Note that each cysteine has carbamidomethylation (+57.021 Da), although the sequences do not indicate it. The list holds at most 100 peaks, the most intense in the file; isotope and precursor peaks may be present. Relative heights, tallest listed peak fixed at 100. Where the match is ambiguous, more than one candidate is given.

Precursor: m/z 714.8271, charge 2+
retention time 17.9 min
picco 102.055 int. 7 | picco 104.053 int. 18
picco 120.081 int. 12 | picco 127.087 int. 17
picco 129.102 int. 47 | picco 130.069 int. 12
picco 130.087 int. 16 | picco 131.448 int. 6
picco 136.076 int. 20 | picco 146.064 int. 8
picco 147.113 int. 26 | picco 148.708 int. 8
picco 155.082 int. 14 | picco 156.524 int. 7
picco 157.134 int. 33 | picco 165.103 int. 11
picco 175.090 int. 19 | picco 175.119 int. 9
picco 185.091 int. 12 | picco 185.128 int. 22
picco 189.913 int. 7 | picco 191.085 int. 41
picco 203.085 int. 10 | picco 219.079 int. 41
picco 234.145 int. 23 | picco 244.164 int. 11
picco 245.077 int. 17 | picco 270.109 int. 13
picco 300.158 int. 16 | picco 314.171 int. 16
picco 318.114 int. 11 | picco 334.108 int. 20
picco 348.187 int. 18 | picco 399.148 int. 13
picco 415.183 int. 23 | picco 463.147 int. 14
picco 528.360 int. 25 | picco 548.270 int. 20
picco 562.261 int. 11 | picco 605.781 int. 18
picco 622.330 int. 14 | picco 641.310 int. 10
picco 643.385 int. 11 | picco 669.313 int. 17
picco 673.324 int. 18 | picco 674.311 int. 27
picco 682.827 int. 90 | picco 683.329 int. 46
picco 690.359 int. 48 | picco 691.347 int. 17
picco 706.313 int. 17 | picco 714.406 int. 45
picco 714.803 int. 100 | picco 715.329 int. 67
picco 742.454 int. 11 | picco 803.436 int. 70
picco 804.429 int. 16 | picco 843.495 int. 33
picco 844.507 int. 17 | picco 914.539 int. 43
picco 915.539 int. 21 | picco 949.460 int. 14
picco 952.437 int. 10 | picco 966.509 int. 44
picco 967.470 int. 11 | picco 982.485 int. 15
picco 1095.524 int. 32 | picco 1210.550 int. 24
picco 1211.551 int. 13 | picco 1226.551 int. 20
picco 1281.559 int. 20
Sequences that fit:
1. M[Oxidation]ADEYLGRENSK | 99%
Molecular formula: C58H93N17O23S; Calculated monoisotopic mass: 1427.6351 Da; Explained intensity: 50%; Bond coverage: 10 of 11; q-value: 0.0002; Source protein: Uncharacterized protein (ANACAC_01344, B0MCQ2); Position in protein: 402-413; Organism: Anaerostipes caccae
Fragment ions: 147.113 [y1], 234.145 [y2], 348.187 [y3], 690.359 [y6], 803.436 [y7], 966.509 [y8], 1095.524 [y9], 548.270 [y9 2+], 1210.550 [y10], 605.781 [y10 2+], 641.310 [y11 2+], 219.079 [b2], 334.108 [b3], 463.147 [b4], 952.437 [b8], 129.102 [y1-H2O], 130.087 [y1-NH3], 673.324 [y6-NH3], 949.460 [y8-NH3], 155.082 [b2-CH4SO], 270.109 [b3-CH4SO], 399.148 [b4-CH4SO], 191.085 [a2], 682.827 [prec-CH4SO 2+], 706.313 [prec-NH3 2+], 245.077 [internal-DE], 102.055 [imm(E)], 104.053 [imm(M)], 136.076 [imm(Y)], 683.329 [prec-CH4SO 2+ M+1], 1211.551 [y10 M+1]

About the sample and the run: The study's record names Anaerostipes caccae and Pseudoramibacter alactolyticus. Experimental condition: material: cells; time: mid-exponential phase. Digestion of the proteins employed trypsin. Instrument = Q Exactive; fragmentation = HCD.